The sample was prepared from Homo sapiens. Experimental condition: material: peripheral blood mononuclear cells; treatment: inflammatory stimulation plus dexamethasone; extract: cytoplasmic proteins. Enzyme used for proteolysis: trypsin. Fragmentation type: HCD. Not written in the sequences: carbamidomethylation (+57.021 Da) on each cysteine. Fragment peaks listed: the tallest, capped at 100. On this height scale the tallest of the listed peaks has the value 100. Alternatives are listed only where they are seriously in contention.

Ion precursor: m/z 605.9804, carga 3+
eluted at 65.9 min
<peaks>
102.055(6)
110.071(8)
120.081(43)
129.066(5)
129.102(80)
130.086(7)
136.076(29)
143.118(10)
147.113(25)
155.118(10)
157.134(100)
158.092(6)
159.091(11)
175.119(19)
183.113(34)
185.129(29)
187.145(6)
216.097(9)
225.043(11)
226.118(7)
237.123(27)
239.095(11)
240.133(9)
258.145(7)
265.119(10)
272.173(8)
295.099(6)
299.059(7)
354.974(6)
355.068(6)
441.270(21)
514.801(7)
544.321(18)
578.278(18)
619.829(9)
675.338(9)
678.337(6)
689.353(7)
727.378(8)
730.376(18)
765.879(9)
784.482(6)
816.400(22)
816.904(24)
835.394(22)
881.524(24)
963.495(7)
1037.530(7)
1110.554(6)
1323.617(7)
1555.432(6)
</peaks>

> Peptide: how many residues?
Peptide length = 15 residues.

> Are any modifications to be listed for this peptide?
No modifications to list.

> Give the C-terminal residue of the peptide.
K, lysine.

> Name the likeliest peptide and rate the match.
ALTYEKFKAWTNSEK
How sure: 99%
Not ruled out: none close

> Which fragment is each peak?
immonium E	102.055
immonium F	120.081
y1-18	129.102
y1-17	130.086
immonium Y	136.076
y1	147.113
a2	157.134
immonium W	159.091
b2	185.129
internal TN	216.097
internal TY-28	237.123
y2-18	258.145
internal TY	265.119
b5	578.278
b10^2	619.829
y11-18^2	675.338
b6-17	689.353
b12^2	727.378
y12^2	765.879
y13^2	816.400
y13^2 M+1	816.904
y7	835.394
y8	963.495
y9	1110.554

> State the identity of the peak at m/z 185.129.
m/z 185.129 is b2: the first 2 residues (AL), charge 1+.

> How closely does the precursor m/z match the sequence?
Calculated m/z 605.9807 implies an error of -0.5 ppm.